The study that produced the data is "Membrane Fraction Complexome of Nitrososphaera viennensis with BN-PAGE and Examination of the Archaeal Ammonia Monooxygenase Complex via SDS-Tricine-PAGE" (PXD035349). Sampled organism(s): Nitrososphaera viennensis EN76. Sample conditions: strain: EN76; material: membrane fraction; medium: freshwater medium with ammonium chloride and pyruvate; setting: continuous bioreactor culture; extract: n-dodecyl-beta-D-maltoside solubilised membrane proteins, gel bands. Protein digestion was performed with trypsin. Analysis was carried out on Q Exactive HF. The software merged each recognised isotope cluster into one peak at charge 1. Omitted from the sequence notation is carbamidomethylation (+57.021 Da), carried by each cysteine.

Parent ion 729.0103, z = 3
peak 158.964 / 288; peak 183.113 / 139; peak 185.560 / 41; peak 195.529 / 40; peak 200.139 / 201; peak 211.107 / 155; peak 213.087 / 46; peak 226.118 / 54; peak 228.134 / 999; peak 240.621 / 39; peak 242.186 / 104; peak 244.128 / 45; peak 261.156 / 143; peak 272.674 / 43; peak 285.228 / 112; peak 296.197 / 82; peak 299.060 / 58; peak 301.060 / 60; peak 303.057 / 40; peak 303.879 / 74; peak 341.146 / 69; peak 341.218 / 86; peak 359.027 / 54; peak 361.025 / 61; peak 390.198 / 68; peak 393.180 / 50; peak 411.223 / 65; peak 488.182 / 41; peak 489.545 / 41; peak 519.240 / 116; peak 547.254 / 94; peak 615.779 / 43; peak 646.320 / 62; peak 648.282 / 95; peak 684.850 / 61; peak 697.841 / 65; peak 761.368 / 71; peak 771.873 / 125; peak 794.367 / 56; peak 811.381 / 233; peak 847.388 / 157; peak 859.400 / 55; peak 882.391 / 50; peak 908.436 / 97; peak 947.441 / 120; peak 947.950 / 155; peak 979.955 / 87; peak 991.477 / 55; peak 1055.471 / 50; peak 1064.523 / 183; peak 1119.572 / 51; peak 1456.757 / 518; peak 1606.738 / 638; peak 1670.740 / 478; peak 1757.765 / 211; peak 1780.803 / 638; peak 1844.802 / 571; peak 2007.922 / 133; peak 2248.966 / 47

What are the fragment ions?
261.156	y2 +NK
390.198	y3 +E
519.240	y4 +E
648.282	y5 +E
761.368	y6 +L
908.436	y7 +F
1055.471	y8 +M[Oxidation]
1670.740	y13
1757.765	y14 +S
1844.802	y15 +S
228.134	b2 +IN
341.218	b3 +I
244.128	y2-NH3
991.477	y8-CH4SO
1119.572	y9-CH4SO
1606.738	y13-CH4SO
1780.803	y15-CH4SO
2007.922	y17-CH4SO
211.107	b2-NH3
411.223	b4-NH3
200.139	a2
213.087	PD internal
341.146	PDQ internal
488.182	PDQM[Oxidation] internal

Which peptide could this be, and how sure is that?
INISSPDQM[Oxidation]KM[Oxidation]FLEEENK (99%)

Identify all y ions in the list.
y2, y3, y4, y5, y6, y7, y8, y13, y14 and y15.

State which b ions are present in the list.
b2 and b3.

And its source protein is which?
Archaeal thermosome (thsA, A0A060HVX6), residues 261 to 278.

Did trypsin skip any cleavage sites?
The sequence shows 1: after K10.